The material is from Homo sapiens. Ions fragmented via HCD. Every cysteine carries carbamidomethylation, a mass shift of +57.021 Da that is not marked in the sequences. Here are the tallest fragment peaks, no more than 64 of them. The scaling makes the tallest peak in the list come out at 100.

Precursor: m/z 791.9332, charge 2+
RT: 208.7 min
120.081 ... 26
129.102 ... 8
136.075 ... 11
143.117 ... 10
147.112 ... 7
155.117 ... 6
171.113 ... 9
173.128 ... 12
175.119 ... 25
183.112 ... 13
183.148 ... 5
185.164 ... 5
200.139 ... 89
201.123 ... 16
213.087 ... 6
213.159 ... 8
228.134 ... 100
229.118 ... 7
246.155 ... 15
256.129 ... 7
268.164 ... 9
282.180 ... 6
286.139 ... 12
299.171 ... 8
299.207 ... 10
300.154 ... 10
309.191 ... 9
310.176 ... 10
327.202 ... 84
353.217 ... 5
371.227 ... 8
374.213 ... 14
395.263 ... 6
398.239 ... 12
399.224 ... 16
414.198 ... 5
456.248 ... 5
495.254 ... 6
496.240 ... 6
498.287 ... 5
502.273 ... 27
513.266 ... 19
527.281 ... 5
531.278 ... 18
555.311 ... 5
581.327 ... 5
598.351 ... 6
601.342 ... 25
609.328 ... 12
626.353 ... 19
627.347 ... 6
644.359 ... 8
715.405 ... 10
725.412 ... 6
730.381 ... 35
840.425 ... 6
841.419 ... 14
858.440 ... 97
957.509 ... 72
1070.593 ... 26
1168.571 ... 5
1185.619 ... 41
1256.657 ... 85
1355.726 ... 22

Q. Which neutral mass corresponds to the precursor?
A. Computed: 1581.852 Da. Method: (m/z − 1.00728) × 2.

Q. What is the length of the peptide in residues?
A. 14 residues.

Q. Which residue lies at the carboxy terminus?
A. It is arginine (R).

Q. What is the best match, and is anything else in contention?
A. NLVADLVQEVQQAR
Est. probability: 0.99
Next best: none close

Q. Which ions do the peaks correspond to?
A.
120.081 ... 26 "unknown"
129.102 ... 8 "unknown"
136.075 ... 11 "unknown"
143.117 ... 10 "internal VA-28"
147.112 ... 7 "unknown"
155.117 ... 6 "unknown"
171.113 ... 9 "internal VA"
173.128 ... 12 "unknown"
175.119 ... 25 "y1"
183.112 ... 13 "unknown"
183.148 ... 5 "unknown"
185.164 ... 5 "internal LV-28"
200.139 ... 89 "a2"
201.123 ... 16 "internal DL-28"
213.087 ... 6 "unknown"
213.159 ... 8 "internal LV"
228.134 ... 100 "b2"
229.118 ... 7 "internal DL"
246.155 ... 15 "y2"
256.129 ... 7 "unknown"
268.164 ... 9 "unknown"
282.180 ... 6 "unknown"
286.139 ... 12 "internal VAD"
299.171 ... 8 "unknown"
299.207 ... 10 "a3"
300.154 ... 10 "internal ADL"
309.191 ... 9 "b3-18"
310.176 ... 10 "b3-17"
327.202 ... 84 "b3"
353.217 ... 5 "unknown"
371.227 ... 8 "unknown"
374.213 ... 14 "y3"
395.263 ... 6 "unknown"
398.239 ... 12 "b4"
399.224 ... 16 "internal LVAD"
414.198 ... 5 "unknown"
456.248 ... 5 "internal DLVQ"
495.254 ... 6 "b5-18"
496.240 ... 6 "b5-17"
498.287 ... 5 "unknown"
502.273 ... 27 "y4"
513.266 ... 19 "b5"
527.281 ... 5 "unknown"
531.278 ... 18 "unknown"
555.311 ... 5 "unknown"
581.327 ... 5 "unknown"
598.351 ... 6 "a6"
601.342 ... 25 "y5"
609.328 ... 12 "b6-17"
626.353 ... 19 "b6"
627.347 ... 6 "unknown"
644.359 ... 8 "unknown"
715.405 ... 10 "unknown"
725.412 ... 6 "b7"
730.381 ... 35 "y6"
840.425 ... 6 "y7-18"
841.419 ... 14 "y7-17"
858.440 ... 97 "y7"
957.509 ... 72 "y8"
1070.593 ... 26 "y9"
1168.571 ... 5 "unknown"
1185.619 ... 41 "y10"
1256.657 ... 85 "y11"
1355.726 ... 22 "y12"